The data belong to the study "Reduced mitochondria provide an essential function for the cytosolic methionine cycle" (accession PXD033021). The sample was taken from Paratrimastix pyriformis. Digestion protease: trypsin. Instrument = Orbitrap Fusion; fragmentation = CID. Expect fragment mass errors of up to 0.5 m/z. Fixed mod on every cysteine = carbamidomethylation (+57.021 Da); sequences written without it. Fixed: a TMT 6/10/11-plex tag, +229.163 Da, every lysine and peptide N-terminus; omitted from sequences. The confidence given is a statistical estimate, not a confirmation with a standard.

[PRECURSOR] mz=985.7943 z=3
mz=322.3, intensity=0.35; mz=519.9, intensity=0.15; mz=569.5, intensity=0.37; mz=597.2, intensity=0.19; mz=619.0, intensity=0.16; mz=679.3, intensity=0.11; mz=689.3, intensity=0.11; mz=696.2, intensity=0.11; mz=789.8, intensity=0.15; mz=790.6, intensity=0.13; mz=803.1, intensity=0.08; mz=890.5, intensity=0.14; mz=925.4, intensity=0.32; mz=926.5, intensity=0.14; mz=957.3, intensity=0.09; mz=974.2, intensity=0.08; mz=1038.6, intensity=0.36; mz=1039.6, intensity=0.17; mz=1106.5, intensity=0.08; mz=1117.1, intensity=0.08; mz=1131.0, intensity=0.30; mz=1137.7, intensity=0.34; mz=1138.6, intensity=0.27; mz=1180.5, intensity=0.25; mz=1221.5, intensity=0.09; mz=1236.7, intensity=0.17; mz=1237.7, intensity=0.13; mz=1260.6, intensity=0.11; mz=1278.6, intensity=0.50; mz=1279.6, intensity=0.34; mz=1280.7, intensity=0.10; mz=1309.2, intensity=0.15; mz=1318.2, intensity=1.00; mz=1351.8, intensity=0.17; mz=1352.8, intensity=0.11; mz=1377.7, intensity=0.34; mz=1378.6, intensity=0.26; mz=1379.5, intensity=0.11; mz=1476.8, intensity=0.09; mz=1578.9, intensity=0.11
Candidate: GFMNMDLVVDQVVGDDTGHVCDFR (0.99)
PTMs: only the fixed ones
Elemental formula: C123[13C]4H196N33[15N]O41S3
Calculated mass: 2954.3564 Da
Mass error: +1.6 ppm
Backbone bonds with an ion: 12 of 23
Protein: Ornithine cyclodeaminase (PAPYR_8564, A0ABQ8UAD1)
Location: 236-259
Species: Paratrimastix pyriformis
Residues the ladder does not order: G1-L7, D16-T17, G18-V20, C21-D22, F23-R24
Annotated peaks:
y2: 322.3
b7++: 519.9
b8++: 569.5
y4: 597.2
b9++: 619.0
y12++: 689.3
b12++: 789.8
y14++: 803.1
y7: 890.5
b15++ or b6: 925.4
b16-H2O++: 974.2
b7: 1038.6
b7 13C: 1039.6
y9: 1106.5
b8: 1137.7
b8 13C: 1138.6
b20++: 1180.5
y10: 1221.5
b9: 1236.7
b9 13C: 1237.7
y11: 1278.6
y11 13C: 1279.6
b10: 1351.8
b10 13C: 1352.8
y12: 1377.7
y12 13C: 1378.6
y13: 1476.8
b12: 1578.9